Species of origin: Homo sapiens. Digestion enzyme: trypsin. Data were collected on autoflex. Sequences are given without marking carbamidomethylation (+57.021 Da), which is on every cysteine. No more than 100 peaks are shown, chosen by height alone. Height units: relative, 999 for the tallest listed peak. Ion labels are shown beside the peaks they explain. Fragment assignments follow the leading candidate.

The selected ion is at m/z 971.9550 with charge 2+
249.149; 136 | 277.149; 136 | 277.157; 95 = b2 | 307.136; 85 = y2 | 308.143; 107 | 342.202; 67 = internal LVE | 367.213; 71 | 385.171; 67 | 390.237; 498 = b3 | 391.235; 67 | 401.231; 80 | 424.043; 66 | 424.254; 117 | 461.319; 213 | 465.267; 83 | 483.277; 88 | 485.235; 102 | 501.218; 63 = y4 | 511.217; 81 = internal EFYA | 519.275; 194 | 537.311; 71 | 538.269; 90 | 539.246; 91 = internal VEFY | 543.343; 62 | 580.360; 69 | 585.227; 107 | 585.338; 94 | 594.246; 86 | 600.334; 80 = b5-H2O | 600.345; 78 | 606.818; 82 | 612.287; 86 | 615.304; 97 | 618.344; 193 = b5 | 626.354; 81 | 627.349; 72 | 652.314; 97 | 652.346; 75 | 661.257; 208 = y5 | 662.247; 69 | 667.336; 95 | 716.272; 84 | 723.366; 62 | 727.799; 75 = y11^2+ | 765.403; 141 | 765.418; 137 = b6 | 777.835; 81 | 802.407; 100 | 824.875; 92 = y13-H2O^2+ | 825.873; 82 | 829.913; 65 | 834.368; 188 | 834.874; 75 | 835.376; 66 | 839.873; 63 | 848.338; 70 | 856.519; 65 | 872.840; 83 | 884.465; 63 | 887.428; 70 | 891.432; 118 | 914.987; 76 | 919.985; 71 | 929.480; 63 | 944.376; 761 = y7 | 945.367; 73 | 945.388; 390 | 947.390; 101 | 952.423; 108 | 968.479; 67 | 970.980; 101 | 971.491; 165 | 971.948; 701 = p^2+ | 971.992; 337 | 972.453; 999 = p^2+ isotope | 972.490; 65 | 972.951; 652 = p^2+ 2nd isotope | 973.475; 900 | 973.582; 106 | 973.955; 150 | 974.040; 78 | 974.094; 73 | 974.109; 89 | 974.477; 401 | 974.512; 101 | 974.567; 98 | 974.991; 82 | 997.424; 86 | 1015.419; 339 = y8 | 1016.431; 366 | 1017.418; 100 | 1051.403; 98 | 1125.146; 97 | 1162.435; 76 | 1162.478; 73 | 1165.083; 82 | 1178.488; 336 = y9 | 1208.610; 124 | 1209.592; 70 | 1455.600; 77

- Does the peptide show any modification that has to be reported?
  The answer is no.

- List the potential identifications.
  YLLVEFYAPWCGHCK
Conf.: near certain, 99%